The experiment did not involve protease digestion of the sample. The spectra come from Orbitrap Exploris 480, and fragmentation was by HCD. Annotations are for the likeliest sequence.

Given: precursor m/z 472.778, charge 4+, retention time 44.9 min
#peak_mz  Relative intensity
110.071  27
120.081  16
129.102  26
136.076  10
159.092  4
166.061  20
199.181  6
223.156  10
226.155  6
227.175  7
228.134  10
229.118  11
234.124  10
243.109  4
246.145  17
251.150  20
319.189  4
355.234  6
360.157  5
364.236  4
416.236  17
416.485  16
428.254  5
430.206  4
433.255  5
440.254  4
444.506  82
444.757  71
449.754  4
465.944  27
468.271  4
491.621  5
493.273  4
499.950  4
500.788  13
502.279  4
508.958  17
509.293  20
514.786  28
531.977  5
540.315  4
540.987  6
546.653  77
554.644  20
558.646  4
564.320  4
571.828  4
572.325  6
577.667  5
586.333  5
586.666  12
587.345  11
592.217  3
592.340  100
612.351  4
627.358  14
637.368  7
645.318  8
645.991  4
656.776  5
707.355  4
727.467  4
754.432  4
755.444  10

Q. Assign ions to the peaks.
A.
* 587.345 = y5
* 755.444 = y7
* 428.254 = y11 3+
* 465.944 = y12 3+
* 508.958 = y13 3+
* 546.653 = y14 3+
* 592.340 = y15 3+
* 444.506 = y15 4+
* 251.150 = b2
* 364.236 = b3
* 493.273 = b4
* 586.333 = b15 3+
* 754.432 = y13-NH3 2+
* 223.156 = a2
* 468.271 = p-H2O 4+
* 110.071 = Imm-H
* 444.757 = y15 4+ iso1
* 509.293 = y13 3+ iso1

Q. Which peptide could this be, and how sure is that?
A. IHLELRNRTPAAVREL (very strong, 99%)